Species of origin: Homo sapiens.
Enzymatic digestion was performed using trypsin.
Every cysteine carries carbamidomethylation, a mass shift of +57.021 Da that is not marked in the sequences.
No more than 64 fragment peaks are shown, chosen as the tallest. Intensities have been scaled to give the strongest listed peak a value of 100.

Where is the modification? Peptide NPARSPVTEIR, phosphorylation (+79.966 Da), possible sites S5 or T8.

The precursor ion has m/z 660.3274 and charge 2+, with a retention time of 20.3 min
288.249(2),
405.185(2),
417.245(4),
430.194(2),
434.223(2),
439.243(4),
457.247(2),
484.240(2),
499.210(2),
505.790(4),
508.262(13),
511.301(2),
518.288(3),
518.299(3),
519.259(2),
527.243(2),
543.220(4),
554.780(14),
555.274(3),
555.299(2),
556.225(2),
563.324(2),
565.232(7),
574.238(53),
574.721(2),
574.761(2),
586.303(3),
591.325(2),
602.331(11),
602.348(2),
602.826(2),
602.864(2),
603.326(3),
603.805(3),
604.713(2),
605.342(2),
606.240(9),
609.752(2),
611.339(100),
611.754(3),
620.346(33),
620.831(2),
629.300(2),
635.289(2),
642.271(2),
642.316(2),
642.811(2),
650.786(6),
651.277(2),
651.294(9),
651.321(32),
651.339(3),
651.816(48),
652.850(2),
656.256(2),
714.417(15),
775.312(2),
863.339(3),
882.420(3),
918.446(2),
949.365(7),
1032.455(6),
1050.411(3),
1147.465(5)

The residue carrying it is S5: NPARS[+79.9663]PVTEIR. On the basis of y4 at 518.288, b5 at 606.240 and y6 at 714.417, the site that fits is S5, not T8.

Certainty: secure, 99%
Ions assigned:
mz,ion
611.339,prec-H3PO4²⁺
651.816,prec-NH3²⁺
651.321,prec-H2O²⁺
714.417,y6
554.780,y9²⁺
508.262,b5-H3PO4
606.240,b5
1032.455,b9
439.243,b4
417.245,y3
505.790,y9-H3PO4²⁺
518.288,y4
519.259,y8²⁺